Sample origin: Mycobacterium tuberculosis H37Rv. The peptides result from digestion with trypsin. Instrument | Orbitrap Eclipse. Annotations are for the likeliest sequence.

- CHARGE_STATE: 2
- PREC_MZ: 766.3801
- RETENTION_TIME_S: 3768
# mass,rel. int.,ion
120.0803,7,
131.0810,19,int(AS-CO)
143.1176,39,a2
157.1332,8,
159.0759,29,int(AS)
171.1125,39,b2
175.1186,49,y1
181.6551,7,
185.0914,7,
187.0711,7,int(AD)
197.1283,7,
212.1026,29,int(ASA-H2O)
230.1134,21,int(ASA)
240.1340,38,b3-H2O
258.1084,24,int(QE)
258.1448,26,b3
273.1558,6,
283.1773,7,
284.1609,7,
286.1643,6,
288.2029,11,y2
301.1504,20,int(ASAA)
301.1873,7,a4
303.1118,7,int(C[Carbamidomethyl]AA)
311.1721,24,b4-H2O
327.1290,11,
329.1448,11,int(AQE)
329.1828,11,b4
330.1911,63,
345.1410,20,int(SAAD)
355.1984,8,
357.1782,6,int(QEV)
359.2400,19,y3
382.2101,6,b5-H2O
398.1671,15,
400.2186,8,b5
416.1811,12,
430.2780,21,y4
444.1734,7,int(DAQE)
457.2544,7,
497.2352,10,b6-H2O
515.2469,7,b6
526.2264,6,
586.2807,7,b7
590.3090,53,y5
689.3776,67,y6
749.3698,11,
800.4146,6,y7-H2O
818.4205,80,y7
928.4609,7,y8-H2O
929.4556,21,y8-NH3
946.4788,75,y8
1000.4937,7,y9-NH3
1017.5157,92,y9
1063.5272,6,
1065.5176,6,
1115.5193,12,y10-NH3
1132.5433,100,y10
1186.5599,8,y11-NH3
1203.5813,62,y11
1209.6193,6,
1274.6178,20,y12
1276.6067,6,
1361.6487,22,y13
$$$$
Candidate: VASAADAQEVC[Carbamidomethyl]AAIR
How sure: almost certain
Mods: carbamidomethylation on C11 | Chemical formula: C62H106N20O23S | Theoretical neutral mass: 1530.7460 Da | Precursor mass error: -0.3 ppm | Bond coverage: 13 of 14 | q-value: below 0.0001 | Protein: Triosephosphate isomerase (tpiA, P9WG43) | Organism: Mycobacterium tuberculosis | Observed mass: 1530.746 Da | Stretches of unproven order: V1-A2